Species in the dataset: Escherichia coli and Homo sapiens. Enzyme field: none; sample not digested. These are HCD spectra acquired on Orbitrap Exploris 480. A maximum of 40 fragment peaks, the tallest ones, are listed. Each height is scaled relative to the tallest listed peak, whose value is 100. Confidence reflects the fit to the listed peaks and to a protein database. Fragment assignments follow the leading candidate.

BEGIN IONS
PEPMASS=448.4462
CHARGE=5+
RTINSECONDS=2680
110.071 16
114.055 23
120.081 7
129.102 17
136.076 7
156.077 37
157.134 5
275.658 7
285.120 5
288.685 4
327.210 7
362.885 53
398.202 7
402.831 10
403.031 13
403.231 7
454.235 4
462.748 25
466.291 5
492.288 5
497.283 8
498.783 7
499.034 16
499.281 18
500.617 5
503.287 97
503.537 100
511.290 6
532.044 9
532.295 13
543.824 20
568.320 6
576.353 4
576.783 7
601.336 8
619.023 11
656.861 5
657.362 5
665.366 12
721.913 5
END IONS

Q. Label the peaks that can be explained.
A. 156.077 (y1+ +H), 285.120 (y2+ +E), 398.202 (y3+ +L), 511.290 (y4+ +L), 543.824 (y8++), 362.885 (y8+++), 601.336 (y9++ +D), 665.366 (y10++ +Q), 721.913 (y11++ +L), 402.831 (y16^5), 114.055 (b1+ +[+42.0106]-A), 576.783 (b10++), 656.861 (y10-NH3++), 497.283 (PRDK internal), 568.320 (PRDKA internal), 110.071 (imm(H)), 136.076 (imm(Y)), 403.031 (y16^5 isotope), 403.231 (y16^5 2nd isotope), 657.362 (y10-NH3++ isotope)

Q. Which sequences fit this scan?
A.
- [+42.0106]-ADPRDKALQDYRKKLLEH	near certain